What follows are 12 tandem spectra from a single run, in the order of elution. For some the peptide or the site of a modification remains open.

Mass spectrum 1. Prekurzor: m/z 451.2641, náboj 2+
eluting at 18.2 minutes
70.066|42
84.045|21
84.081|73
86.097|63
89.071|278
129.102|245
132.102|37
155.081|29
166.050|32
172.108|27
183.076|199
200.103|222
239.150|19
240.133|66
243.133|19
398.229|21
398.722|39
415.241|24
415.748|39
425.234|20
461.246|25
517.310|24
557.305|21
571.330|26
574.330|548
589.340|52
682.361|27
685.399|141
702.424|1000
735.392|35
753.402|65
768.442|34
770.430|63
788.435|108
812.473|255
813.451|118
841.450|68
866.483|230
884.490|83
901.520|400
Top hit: AQKGRTQL
Est. probability: 0.99
Mods: none
Formula: C37H68N14O12
Marked peaks:
84.045,immonium Q-17
84.081,immonium K-17
86.097,immonium L/I
132.102,y1
172.108,a2
183.076,b2-17
200.103,b2
243.133,y2-17
415.748,y7^2
517.310,y4
557.305,y5-17
574.330,y5
685.399,y6-17
702.424,y6
753.402,b7-17
770.430,b7
812.473,y7-18
813.451,y7-17
901.520,precursor

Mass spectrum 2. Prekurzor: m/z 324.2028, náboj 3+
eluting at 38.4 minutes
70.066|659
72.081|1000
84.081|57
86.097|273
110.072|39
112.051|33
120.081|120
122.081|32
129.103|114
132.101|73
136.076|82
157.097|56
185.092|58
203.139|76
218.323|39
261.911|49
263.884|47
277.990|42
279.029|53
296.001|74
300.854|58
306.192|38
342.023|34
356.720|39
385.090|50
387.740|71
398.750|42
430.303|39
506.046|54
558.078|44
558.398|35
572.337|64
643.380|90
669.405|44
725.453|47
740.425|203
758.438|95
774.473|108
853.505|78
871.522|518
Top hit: VPSEKKVAI
Est. probability: 0.99
Mods: none
Formula: C44H79N11O13
Protein match: Microtubule-associated protein 2 (MAP2, P11137)
Marked peaks:
70.066,immonium P
72.081,immonium V
84.081,immonium K-17
86.097,immonium L/I
132.101,y1
157.097,internal PS-28
185.092,internal PS
203.139,y2
387.740,y7^2
430.303,y4
558.398,y5
774.473,y7
871.522,y8

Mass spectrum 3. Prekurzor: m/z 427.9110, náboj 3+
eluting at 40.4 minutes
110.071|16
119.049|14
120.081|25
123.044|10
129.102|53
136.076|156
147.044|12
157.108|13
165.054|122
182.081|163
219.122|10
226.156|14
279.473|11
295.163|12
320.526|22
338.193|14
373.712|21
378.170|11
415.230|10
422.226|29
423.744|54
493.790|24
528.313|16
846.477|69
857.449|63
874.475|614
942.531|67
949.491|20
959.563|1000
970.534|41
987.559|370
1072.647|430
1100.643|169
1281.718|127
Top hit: RQHPRAQLLY
Est. probability: 0.99
Mods: none
Formula: C57H92N20O14
Protein match: N-acetylaspartate synthetase (NAT8L, Q8N9F0)
Marked peaks:
110.071,immonium H
136.076,immonium Y
182.081,y1
295.163,y2
338.193,b5^2
373.712,b6^2
422.226,b3
846.477,a7
857.449,b7-17
874.475,b7
959.563,a8
970.534,b8-17
987.559,b8
1072.647,a9
1100.643,b9
1281.718,precursor

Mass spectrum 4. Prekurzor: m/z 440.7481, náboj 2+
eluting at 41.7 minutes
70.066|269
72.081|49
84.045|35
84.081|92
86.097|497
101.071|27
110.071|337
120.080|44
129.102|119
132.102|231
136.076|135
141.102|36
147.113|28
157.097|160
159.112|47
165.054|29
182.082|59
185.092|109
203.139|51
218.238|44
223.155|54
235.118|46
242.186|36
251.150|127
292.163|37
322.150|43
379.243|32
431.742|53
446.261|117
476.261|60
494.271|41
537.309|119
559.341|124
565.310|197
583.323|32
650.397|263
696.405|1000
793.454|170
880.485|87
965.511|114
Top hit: SPHLKDAL
Est. probability: 0.99
Mods: none
Formula: C39H65N11O12
Protein match: Inositol polyphosphate 4-phosphatase type II (INPP4B, O15327)
Marked peaks:
70.066,immonium P
84.081,immonium K-17
86.097,immonium L/I
110.071,immonium H
132.102,y1
157.097,a2
185.092,b2
203.139,y2
223.155,internal HL-28
235.118,internal PH
242.186,internal LK
251.150,internal HL
322.150,b3
379.243,internal HLK
431.742,precursor-18^2
446.261,y4
494.271,internal HLKD
559.341,y5
696.405,y6
793.454,y7
880.485,precursor

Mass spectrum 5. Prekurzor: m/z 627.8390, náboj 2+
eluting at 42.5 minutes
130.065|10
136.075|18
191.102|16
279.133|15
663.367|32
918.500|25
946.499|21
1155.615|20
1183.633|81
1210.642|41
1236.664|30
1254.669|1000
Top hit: APRGRAAPWTTA
Est. probability: 0.60
Marked peaks:
191.102,y2
663.367,b7-17
946.499,b9-17
1183.633,y11
1254.669,precursor

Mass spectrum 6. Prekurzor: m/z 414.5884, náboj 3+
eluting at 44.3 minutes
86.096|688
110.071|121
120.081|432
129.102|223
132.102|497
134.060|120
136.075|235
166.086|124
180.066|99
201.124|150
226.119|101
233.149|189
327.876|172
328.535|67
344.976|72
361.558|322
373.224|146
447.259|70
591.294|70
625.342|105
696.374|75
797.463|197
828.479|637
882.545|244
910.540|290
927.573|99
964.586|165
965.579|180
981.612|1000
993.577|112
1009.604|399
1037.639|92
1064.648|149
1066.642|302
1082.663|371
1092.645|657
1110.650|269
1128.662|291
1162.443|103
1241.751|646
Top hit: RPMQRKLVTL
Est. probability: 0.90
Mods: none
Formula: C54H100N18O13S
Marked peaks:
86.096,immonium L/I
132.102,y1
233.149,y2
447.259,b7-17^2
797.463,b6
882.545,a7
910.540,b7
981.612,a8
1009.604,b8
1082.663,a9
1092.645,b9-18
1110.650,b9
1241.751,precursor

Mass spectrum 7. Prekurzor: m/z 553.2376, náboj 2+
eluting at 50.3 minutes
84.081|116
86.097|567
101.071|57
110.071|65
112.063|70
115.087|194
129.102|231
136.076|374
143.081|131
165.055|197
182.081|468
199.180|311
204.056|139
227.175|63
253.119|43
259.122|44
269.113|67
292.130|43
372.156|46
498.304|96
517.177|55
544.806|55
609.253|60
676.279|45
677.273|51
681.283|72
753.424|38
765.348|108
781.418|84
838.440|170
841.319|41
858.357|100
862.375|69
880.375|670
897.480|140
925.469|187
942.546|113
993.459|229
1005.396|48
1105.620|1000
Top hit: AADGGQHWTY
Est. probability: 0.90
Mods: none
Formula: C49H64N14O16
Protein match: Carbonic anhydrase 14 (CA14, Q9ULX7)
Marked peaks:
101.071,immonium Q
110.071,immonium H
115.087,a2
136.076,immonium Y
143.081,b2
182.081,y1
372.156,b5
Apparently also in the isolation window: LLDRPGEGSY [z=2] - b2 227.175, y2 269.113, b4 498.304, y6 609.253, y7 765.348, b7 781.418, b8 838.440, y8 880.375, b9 925.469, y9 993.459

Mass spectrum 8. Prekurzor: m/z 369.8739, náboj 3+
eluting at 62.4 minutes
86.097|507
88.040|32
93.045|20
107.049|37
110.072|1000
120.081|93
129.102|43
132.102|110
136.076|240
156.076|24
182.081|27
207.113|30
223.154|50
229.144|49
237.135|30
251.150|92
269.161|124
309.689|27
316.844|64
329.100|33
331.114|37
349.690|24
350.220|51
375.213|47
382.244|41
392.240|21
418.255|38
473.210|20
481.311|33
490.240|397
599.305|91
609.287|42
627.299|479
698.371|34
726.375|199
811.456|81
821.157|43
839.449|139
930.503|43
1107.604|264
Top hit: RAFDHVLHL
Est. probability: 0.99
Mods: none
Formula: C51H78N16O12
Protein match: Nucleolar protein 6 (NOL6, Q9H6R4)
Marked peaks:
86.097,immonium L/I
88.040,immonium D
110.072,immonium H
120.081,immonium F
132.102,y1
237.135,internal HV
251.150,y2-18
269.161,y2
309.689,y5^2
350.220,internal HVL
375.213,b3
382.244,y3
473.210,b4-17
481.311,y4
490.240,b4
599.305,a5
609.287,b5-18
627.299,b5
811.456,a7
839.449,b7
1107.604,precursor

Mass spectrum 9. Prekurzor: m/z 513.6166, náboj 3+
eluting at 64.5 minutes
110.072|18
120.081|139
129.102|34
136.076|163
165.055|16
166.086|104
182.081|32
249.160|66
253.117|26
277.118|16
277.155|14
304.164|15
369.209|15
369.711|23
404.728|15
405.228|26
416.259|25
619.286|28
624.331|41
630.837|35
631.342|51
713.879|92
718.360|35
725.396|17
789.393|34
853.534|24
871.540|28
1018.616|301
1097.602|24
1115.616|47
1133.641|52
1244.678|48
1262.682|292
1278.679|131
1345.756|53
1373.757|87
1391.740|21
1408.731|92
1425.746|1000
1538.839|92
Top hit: IYEDLRRKGLEF
Est. probability: 0.90
Mods: none
Formula: C70H111N19O20
Protein match: Target of Myb1 membrane trafficking protein (TOM1, O60784)
Marked peaks:
120.081,immonium F
136.076,immonium Y
166.086,y1
249.160,a2
277.118,y2-18
277.155,b2
1018.616,y8
1133.641,y9
1244.678,y10-18
1262.682,y10
1345.756,a11
1373.757,b11
1408.731,y11-17
1425.746,y11
1538.839,precursor

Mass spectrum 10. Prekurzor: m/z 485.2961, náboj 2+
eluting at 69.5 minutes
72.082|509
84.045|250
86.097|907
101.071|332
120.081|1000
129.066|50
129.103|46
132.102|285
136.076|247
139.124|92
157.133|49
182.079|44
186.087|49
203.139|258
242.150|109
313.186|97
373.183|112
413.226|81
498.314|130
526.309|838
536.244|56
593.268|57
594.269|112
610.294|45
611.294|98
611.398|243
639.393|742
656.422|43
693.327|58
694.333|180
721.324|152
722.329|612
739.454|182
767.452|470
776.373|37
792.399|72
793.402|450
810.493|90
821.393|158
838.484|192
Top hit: RQAGIIQAL
Est. probability: 0.99
Mods: none
Formula: C42H76N14O12
Protein match: Serine-protein kinase ATM (ATM, Q13315)
Marked peaks:
84.045,immonium Q-17
86.097,immonium L/I
101.071,immonium Q
132.102,y1
203.139,y2
242.150,internal AGI
313.186,y3-18
413.226,b4
498.314,a5
526.309,b5
611.398,a6
639.393,b6
739.454,a7
767.452,b7
810.493,a8
838.484,b8

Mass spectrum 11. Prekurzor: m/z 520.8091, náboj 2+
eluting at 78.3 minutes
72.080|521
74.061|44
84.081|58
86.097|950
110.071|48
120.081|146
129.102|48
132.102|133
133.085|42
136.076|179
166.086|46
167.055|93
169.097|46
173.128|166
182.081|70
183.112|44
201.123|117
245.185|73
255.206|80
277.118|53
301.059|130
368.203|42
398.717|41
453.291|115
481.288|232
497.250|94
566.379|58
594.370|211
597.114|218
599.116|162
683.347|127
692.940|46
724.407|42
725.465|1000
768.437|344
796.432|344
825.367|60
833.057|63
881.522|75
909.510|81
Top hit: VTDPRNILL
Est. probability: 0.50
Runners-up: VTDPRNLLL (0.50)
The I/L forms fit the peaks equally well.
Marked peaks for the first candidate:
72.080,immonium V
74.061,immonium T
86.097,immonium L/I
132.102,y1
173.128,a2
183.112,b2-18
201.123,b2
245.185,y2
368.203,internal PRN
398.717,b7^2
481.288,internal PRNI
594.370,internal PRNIL
683.347,b6
725.465,y6
768.437,a7
796.432,b7
881.522,a8
909.510,b8

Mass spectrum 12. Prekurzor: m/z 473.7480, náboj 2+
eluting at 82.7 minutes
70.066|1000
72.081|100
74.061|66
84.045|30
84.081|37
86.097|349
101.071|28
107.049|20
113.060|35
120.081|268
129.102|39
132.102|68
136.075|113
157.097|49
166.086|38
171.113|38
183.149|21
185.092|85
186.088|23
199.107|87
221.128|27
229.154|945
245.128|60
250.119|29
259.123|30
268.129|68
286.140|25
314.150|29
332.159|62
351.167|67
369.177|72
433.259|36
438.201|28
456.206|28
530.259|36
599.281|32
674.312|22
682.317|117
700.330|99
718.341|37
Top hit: SPFPTSTPL
Est. probability: 0.95
Runners-up: PSPSFTTPL (0.05)
Different peptides fit this precursor.
Mods: none
Formula: C44H67N9O14
Protein match: Chromatin assembly factor 1 subunit A (CHAF1A, Q13111)
Marked peaks for the first candidate:
70.066,immonium P
74.061,immonium T
86.097,immonium L/I
120.081,immonium F
132.102,y1
157.097,a2
171.113,internal PT-28
185.092,b2
199.107,internal PT
229.154,y2
245.128,internal PF
268.129,internal PTS-18
286.140,internal PTS
314.150,b3-18
332.159,b3
530.259,b5
599.281,b6-18
700.330,b7-18
718.341,b7

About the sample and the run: Sample from Homo sapiens. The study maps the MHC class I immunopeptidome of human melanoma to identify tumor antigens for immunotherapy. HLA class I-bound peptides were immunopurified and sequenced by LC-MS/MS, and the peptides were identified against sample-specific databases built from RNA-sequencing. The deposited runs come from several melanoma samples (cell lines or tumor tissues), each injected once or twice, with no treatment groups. These peptides were analyzed without prior protease digestion. Measurements were performed with orbitrap as the instrument.